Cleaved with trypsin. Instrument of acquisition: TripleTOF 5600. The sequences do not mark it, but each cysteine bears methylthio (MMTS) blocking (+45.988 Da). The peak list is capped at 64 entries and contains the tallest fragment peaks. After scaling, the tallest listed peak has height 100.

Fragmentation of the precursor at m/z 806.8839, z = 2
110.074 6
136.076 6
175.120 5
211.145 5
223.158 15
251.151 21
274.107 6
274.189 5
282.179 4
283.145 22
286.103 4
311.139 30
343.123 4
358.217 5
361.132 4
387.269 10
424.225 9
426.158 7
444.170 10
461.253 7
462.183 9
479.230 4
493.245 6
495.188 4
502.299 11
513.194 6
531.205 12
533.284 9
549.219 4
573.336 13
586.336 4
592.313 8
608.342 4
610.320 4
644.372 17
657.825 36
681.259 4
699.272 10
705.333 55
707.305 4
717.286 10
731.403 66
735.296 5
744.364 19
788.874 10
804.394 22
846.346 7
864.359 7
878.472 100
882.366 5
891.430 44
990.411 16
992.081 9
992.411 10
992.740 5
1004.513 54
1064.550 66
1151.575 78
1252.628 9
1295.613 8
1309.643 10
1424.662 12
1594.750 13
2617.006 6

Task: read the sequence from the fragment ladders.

Converting the precursor at m/z 806.8839 (2+) to neutral mass gives 1611.753 Da.

y ions read from the C-terminal end; the starting point is water plus a proton (19.018):
y1 175.120: +156.102 = R
y2 274.189: +99.069 = V
y3 387.269: +113.080 = L/I
y4 502.299: +115.030 = D
y5 573.336: +71.037 = A
y6 644.372: +71.036 = A
y7 731.403: +87.031 = S
y8 878.472: +147.069 = F
y9 1064.550: +186.078 = W
y10 1151.575: +87.025 = S
y11 1252.628: +101.053 = T
y12 1309.643: +57.015 = G
y13 1424.662: +115.019 = D
Gap between the last y ion and the whole peptide (MH+): 188.10 = a gap, perhaps S + T

From the N-terminus, the b series, with one proton (1.007) as its origin:
b? 361.132: +360.125 = a gap of unknown composition
b? 462.183: +101.051 = T
b? 549.219: +87.036 = S
b? 735.296: +186.077 = W
b? 882.366: +147.070 = F

Result: <gap 188.10>DGTSWFSAADLVR, incomplete where a mass is shown. L = Leu or Ile.

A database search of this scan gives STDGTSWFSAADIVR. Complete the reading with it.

188.10 Da is ST, whose residues add up to 188.080.
Peptide mass: 1611.753 Da (calculated).

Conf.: near certain, 99%
Labelled peaks: y8 at 878.472, y10 at 1151.575, y7 at 731.403, y9 at 1064.550, y6 at 644.372, y5 at 573.336, y13 at 1424.662, b6-H2O at 531.205, y4 at 502.299, y12 at 1309.643, y3 at 387.269, b7-H2O at 717.286, b5-H2O at 444.170, y11 at 1252.628, b5 at 462.183, b8-H2O at 864.359, internal-TDG at 274.107, b7 at 735.296, y2 at 274.189, y1 at 175.120, b8 at 882.366, b6 at 549.219, b3-H2O at 286.103, a7 at 707.305, b4 at 361.132, b4-H2O at 343.123